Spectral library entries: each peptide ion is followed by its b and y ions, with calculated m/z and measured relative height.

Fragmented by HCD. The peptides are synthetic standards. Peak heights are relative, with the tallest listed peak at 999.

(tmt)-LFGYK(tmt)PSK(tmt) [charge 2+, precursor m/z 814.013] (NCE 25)
```
343.254,589 [b1]
376.276,160 [y1]
459.313,70 [y4^2]
490.323,330 [b2]
534.336,100 [b5^2]
540.845,70 [y5^2]
547.344,100 [b3]
560.361,999 [y3]
569.355,150 [y6^2]
642.889,450 [y7^2]
710.407,230 [b4]
917.618,220 [y4]
1067.665,829 [b5]
1080.682,90 [y5]
1137.703,430 [y6]
1284.772,559 [y7]
```

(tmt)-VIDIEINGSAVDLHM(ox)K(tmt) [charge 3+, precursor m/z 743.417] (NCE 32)
```
329.239,220 [b1]
330.689,350 [y3^2]
376.276,829 [y1]
387.231,410 [y4^2]
442.323,120 [b2]
444.744,210 [y5^2]
494.278,180 [y6^2]
523.311,450 [y2]
529.797,100 [y7^2]
557.350,370 [b3]
601.824,70 [y9^2]
658.845,70 [y10^2]
670.434,250 [b4]
799.476,999 [b5]
836.451,110 [y13^2]
853.470,220 [b14^2]
888.481,370 [y5]
912.560,539 [b6]
950.506,70 [y15^2]
987.549,170 [y6]
1026.603,300 [b7]
1058.587,80 [y7]
1083.625,80 [b8]
1170.657,90 [b9]
1202.640,70 [y9]
1241.694,120 [b10]
1340.762,80 [b11]
1455.789,230 [b12]
1568.873,150 [b13]
```

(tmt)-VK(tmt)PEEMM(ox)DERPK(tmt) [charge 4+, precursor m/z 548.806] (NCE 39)
```
237.168,60 [y2^2]
315.218,120 [y3^2]
329.239,50 [b1]
343.752,100 [b2^2]
376.276,50 [y1]
379.740,999 [y4^2]
437.253,10 [y5^2]
456.800,50 [b4^2]
473.328,210 [y2]
521.321,100 [b5^2]
586.841,50 [b6^2]
717.872,30 [b8^2]
908.971,20 [b11^2]
```

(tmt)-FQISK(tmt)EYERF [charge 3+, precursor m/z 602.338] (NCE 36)
```
166.086,120 [y1]
322.187,310 [y2]
377.239,260 [b1]
451.230,50 [y3]
505.297,529 [b2]
531.839,270 [b5^2]
550.801,80 [y6^2]
594.317,60 [y7^2]
596.361,999 [b6^2]
614.293,280 [y4]
618.381,190 [b3]
650.859,110 [y8^2]
677.892,320 [b7^2]
705.413,120 [b4]
714.888,500 [y9^2]
742.414,829 [b8^2]
1187.626,100 [y7]
1300.710,50 [y8]
```

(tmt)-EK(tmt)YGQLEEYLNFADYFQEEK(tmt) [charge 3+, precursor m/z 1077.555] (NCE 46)
```
358.739,110 [b2^2]
359.213,210 [b1]
376.276,549 [y1]
440.271,90 [b3^2]
468.781,190 [b4^2]
505.318,350 [y2]
532.811,999 [b5^2]
589.353,390 [b6^2]
634.361,210 [y3]
653.874,719 [b7^2]
716.471,170 [b2]
718.395,450 [b8^2]
762.419,120 [y4]
799.927,80 [b9^2]
879.534,80 [b3]
909.488,120 [y5]
936.555,80 [b4]
1064.614,160 [b5]
1177.698,70 [b6]
```

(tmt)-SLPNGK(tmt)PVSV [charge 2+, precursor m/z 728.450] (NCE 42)
```
205.118,40 [y2]
317.202,999 [b1]
401.239,60 [y4]
430.286,509 [b2]
527.339,20 [b3]
528.334,260 [b6^2]
576.861,30 [b7^2]
626.395,310 [b8^2]
641.382,70 [b4]
669.911,30 [b9^2]
698.403,70 [b5]
758.497,30 [y5]
815.519,50 [y6]
929.562,20 [y7]
1026.615,120 [y8]
1139.699,20 [y9]
```

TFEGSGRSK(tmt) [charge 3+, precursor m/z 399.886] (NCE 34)
```
249.123,70 [b2]
338.719,10 [y4^2]
376.276,30 [y1]
382.235,30 [y5^2]
410.746,490 [y6^2]
463.308,90 [y2]
475.267,999 [y7^2]
548.801,240 [y8^2]
```